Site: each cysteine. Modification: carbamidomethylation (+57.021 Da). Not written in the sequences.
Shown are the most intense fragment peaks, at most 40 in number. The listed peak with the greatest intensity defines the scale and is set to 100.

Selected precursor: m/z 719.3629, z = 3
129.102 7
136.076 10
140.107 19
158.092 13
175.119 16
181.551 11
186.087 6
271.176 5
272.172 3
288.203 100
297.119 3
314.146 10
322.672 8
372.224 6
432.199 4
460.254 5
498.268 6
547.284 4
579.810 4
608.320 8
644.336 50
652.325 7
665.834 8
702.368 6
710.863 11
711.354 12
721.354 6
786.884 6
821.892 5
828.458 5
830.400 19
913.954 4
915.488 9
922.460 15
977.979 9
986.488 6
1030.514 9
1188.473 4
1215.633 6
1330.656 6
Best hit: NAQK[Propionyl]SNQNGKDSK[Propionyl]PSSTPR, probability 90%
Modified residues: propionylation on K4 and propionylation on K13
Formula: C87H146N30O34
Monoisotopic mass: 2155.0618 Da
Error: +2.4 ppm
Share of listed intensity explained: 37%
Bond coverage: 13 of 18
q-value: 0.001
Measured neutral mass: 2155.067 Da
Residues whose order the peaks leave open: N1-A2, S5-N8, S16-T17
Interpreted peaks:
129.102 7 unknown
136.076 10 unknown
140.107 19 unknown
158.092 13 a2
175.119 16 y1
181.551 11 unknown
186.087 6 b2
271.176 5 unknown
272.172 3 y2
288.203 100 unknown
297.119 3 b3-NH3
314.146 10 b3
322.672 8 y6++
372.224 6 unknown
432.199 4 unknown
460.254 5 y4
498.268 6 b4
547.284 4 y5
579.810 4 y10++
608.320 8 y11++
644.336 50 y6
652.325 7 unknown
665.834 8 unknown
702.368 6 unknown
710.863 11 unknown
711.354 12 unknown
721.354 6 unknown
786.884 6 unknown
821.892 5 unknown
828.458 5 y7
830.400 19 unknown
913.954 4 unknown
915.488 9 y8
922.460 15 unknown
977.979 9 unknown
986.488 6 unknown
1030.514 9 y9
1188.473 4 unknown
1215.633 6 y11
1330.656 6 unknown

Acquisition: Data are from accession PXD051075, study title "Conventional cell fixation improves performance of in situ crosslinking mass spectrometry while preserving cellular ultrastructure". The study covers Escherichia coli and Homo sapiens. Recorded for this sample: strain: A549; material: cells; treatment: 4% formaldehyde fixation; dose: 1 mM labeling reagent; time: 30 min labeling; medium: Ham's F-12K with 10% FBS. The sample was digested using trypsin. Instrument and fragmentation method: Orbitrap Eclipse, HCD.